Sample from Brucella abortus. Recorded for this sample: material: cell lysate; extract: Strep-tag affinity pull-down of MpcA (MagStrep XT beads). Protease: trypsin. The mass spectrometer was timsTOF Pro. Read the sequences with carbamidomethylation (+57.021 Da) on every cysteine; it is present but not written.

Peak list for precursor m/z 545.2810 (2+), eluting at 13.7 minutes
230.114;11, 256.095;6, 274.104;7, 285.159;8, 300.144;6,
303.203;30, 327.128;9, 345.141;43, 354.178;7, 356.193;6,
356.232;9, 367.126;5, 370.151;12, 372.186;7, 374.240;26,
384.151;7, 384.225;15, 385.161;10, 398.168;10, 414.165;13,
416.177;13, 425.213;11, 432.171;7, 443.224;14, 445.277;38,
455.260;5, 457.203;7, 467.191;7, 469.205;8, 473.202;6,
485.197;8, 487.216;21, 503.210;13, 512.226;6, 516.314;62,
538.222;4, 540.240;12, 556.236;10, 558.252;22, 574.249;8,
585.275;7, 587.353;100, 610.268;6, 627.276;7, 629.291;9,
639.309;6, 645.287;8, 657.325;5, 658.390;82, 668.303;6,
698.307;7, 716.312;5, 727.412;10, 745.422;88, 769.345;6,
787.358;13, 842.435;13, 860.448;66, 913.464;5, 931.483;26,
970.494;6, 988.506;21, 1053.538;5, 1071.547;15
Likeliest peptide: TGADSAAAAAVGK
P(correct): 0.99
Modifications: none; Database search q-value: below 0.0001; Precursor neutral mass: 1088.547 Da; Order taken from the database: V11-K13
Assignments: y3 303.203, y4 374.240, y5 445.277, y6 516.314, y7 587.353, y8 658.390, y9 745.422, y10 860.448, y11 931.483, y12 988.506, b3 230.114, b4 345.141, b5 432.171, b6 503.210, b7 574.249, b8 645.287, b10 787.358, y4-H2O 356.232, y9-H2O 727.412, y10-H2O 842.435, y12-H2O 970.494, b4-H2O 327.128, b5-H2O 414.165, b6-H2O 485.197, b7-H2O 556.236, b8-H2O 627.276, b9-H2O 698.307, b10-H2O 769.345, int ADS-H2O 256.095, int ADS 274.104